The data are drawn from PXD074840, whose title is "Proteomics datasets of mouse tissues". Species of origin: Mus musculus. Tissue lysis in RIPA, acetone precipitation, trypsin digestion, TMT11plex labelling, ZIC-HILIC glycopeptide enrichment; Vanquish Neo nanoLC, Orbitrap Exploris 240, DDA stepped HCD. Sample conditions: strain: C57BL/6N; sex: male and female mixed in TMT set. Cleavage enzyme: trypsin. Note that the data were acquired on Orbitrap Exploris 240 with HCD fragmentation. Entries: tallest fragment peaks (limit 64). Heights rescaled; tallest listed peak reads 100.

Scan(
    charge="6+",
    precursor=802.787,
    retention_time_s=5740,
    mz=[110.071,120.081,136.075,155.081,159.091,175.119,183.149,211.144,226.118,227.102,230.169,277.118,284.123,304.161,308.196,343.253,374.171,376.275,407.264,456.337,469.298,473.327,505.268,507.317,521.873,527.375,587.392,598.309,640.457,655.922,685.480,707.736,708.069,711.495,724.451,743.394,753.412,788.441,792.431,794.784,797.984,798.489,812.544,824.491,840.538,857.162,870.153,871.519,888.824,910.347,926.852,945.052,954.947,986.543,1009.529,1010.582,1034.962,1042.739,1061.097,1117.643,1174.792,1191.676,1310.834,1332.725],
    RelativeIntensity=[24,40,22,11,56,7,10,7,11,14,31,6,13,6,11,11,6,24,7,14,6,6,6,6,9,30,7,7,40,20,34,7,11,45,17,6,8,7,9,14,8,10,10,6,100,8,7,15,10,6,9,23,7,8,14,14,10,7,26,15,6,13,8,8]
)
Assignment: [TMT6plex]-IIALAEPPIVGSTTQQWLGPEFLTMFFFHHMK[TMT6plex]PLVK[TMT6plex], high, 99%
Chemical formula: C222[13C]12H359N48[15N]3O53S2; Monoisotopic mass: 4810.6719 Da; Explained intensity: 78%; Source protein: von Willebrand factor A domain-containing protein 8 (Vwa8, Q8CC88); Residues: 577-612; Measured neutral mass: 4810.678 Da; Order not fixed by the main ion series: P7-L18, G19-F22, P33-V35
Ions assigned: 376.275 is y1, 685.480 is y4, 1042.739 is y5, 521.873 is y5++, 587.392 is y6++, 1310.834 is y7, 655.922 is y7++, 724.451 is y8++, 797.984 is y9++, 871.519 is y10++, 945.052 is y11++, 1010.582 is y12++, 1061.097 is y13++, 707.736 is y13+++, 1117.643 is y14++, 1332.725 is y18++, 888.824 is y18+++, 343.253 is b1, 456.337 is b2, 527.375 is b3, 640.457 is b4, 711.495 is b5, 840.538 is b6, 812.544 is a6, 155.081 is internal GP, 183.149 is internal PI-CO, 211.144 is internal PI, 227.102 is internal EP, 277.118 is internal EF, 284.123 is internal GPE, 308.196 is internal PPI, 374.171 is internal PEF, 407.264 is internal PPIV, 110.071 is H immonium, 120.081 is F immonium, 159.091 is W immonium, 230.169 is cleaved tag, 708.069 is y13+++ iso1, 798.489 is y9++ iso1